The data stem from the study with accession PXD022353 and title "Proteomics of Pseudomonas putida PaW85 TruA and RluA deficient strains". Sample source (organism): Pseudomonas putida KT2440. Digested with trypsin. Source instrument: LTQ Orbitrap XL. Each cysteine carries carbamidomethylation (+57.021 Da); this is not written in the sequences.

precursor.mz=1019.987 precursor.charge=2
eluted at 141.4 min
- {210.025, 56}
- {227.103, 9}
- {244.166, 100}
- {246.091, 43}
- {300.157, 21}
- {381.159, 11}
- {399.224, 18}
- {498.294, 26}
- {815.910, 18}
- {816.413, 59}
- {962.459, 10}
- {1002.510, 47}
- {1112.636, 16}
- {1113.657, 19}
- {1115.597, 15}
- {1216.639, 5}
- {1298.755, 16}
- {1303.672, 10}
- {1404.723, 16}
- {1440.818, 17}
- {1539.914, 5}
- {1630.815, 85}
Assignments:
* 227.103 = int(PE)
* 244.166 = y2
* 246.091 = b3
* 815.910 = y16 2+
* 816.413 = y8
* 1002.510 = y10
* 1115.597 = y11
* 1216.639 = y12
* 1303.672 = y13
* 1404.723 = y14
* 1630.815 = y16
What it could be:
  GGMYPETSTISVSGN(deam)DVVPK 0.80
Precursor neutral mass: 2037.959 Da